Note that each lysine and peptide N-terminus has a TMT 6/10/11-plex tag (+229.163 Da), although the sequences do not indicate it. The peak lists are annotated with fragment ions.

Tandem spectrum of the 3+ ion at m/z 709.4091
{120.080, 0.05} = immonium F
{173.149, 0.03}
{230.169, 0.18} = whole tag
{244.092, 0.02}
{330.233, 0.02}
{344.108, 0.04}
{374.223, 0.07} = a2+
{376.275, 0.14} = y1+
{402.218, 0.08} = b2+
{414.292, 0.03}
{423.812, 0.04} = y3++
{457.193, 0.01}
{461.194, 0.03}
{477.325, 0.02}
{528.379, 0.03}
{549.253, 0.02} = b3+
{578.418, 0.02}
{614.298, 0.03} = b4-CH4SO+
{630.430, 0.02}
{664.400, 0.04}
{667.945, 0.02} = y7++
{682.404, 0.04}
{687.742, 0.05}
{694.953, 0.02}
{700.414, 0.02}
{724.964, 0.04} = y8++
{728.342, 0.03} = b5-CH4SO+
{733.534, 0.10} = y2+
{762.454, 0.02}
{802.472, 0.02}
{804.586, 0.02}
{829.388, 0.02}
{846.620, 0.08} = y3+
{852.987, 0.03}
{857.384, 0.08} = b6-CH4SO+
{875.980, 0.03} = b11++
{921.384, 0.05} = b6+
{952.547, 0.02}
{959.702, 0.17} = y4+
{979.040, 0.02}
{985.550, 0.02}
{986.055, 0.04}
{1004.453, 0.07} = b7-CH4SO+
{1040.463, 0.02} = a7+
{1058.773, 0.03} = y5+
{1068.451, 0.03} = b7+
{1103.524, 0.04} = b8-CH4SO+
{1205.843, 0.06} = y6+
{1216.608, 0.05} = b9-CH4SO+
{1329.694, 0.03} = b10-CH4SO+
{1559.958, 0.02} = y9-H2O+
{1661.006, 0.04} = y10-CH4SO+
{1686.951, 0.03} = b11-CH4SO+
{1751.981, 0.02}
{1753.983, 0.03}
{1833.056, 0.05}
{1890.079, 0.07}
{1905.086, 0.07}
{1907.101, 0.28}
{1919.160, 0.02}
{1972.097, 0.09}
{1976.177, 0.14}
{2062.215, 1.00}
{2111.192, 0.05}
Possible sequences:
  GDM(+15.99)ENEFVLIKK (confidence 99%)
Mods: oxidation on M3
Elemental formula: C87[13C]12H163N18[15N]3O27S
Theoretical neutral mass: 2125.2062 Da
Explained intensity: 40%
Cleavages seen: 10 of 11
Residues whose order the peaks leave open: G1-D2

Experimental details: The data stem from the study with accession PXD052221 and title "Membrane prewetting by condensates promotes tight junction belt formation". Species of origin: Canis lupus familiaris. Experimental condition: strain: MDCK-II. The protein sample was treated with trypsin for digestion. Instrument used: Orbitrap Fusion Lumos.